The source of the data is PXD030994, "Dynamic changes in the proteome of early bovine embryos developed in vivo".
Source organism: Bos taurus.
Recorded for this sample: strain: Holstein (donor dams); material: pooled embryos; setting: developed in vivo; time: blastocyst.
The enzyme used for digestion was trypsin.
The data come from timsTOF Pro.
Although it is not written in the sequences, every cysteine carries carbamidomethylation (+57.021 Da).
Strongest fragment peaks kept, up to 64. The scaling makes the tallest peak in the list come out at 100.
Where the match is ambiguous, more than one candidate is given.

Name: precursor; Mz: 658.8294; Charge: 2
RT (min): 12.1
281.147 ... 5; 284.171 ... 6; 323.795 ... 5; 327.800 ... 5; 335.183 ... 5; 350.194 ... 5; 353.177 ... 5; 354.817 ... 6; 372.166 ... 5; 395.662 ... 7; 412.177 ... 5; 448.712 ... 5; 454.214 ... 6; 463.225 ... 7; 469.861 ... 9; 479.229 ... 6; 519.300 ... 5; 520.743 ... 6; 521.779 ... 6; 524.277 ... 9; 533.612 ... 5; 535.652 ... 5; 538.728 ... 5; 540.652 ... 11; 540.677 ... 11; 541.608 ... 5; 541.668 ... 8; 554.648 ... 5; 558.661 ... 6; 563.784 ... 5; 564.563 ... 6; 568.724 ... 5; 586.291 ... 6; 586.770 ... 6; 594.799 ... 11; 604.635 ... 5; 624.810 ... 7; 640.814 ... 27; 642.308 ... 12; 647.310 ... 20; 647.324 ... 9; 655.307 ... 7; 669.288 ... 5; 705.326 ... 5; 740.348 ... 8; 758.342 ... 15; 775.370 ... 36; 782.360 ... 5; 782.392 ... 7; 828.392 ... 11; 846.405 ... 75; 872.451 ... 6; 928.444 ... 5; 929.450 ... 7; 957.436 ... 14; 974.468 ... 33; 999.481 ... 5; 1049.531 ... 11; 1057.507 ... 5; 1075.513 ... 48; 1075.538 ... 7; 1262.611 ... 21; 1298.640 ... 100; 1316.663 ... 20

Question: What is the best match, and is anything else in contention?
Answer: QLTQAQEFSHK [99%]

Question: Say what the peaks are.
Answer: y7 = 846.405; y9 = 1075.513; y6 = 775.370; y8 = 974.468; y5 = 647.310; y6-NH3 = 758.342; y8-NH3 = 957.436; y7-H2O = 828.392; y10^2 = 594.799; b5-H2O = 524.277; y2 = 284.171; y10-NH3^2 = 586.291; y8-NH3^2 = 479.229; b8-H2O = 928.444; internal-FSH = 372.166; y9-H2O = 1057.507; b7-NH3 = 782.360

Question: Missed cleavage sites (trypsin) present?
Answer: None.